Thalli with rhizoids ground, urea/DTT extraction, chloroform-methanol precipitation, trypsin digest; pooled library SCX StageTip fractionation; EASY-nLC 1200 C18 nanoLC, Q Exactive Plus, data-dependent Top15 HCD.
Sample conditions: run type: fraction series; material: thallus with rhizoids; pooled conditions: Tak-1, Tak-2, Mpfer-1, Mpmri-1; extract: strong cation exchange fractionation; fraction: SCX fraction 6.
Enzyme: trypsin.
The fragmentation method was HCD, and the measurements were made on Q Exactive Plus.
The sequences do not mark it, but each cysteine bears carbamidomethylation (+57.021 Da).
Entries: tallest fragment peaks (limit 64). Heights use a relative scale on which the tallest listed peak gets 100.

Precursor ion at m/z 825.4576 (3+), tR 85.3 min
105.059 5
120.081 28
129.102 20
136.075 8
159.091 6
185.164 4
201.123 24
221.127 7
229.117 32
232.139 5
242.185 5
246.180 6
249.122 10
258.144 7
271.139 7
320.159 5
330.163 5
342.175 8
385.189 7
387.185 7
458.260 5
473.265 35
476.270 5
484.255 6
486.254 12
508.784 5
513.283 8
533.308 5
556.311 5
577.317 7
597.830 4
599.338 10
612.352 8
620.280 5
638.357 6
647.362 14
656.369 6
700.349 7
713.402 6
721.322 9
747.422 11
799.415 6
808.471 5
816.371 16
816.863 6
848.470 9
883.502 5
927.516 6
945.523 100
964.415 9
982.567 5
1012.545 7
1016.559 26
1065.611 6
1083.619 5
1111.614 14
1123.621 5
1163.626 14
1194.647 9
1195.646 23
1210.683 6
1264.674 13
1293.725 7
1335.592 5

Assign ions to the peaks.
246.180,y2
476.270,y4
577.317,y5
747.422,y7
848.470,y8
945.523,y9
473.265,y9^2
1016.559,y10
508.784,y10^2
1163.626,y11
1264.674,y12
1123.621,y22^2
229.117,b2
330.163,b3
387.185,b4
486.254,b5
599.338,b6
1012.545,b10
1111.614,b11
556.311,b11^2
1210.683,b12
656.369,b13^2
129.102,y1-H2O
458.260,y4-H2O
927.516,y9-H2O
1293.725,b13-H2O
647.362,b13-H2O^2
201.123,a2
1083.619,a11
221.127,int(TF-CO)
242.185,int(IK)
249.122,int(TF)
258.144,int(TGV)
320.159,int(TFA)
385.189,int(PGMV)
484.255,int(PGMVV)
120.081,imm. F

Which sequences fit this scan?
#1 VETGVIKPGMVVTFAPTGLTTEVK: very high, 99%

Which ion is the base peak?
The identity of the m/z 945.523 peak is y9: the last 9 residues (PTGLTTEVK), charge 1+.

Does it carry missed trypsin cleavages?
None.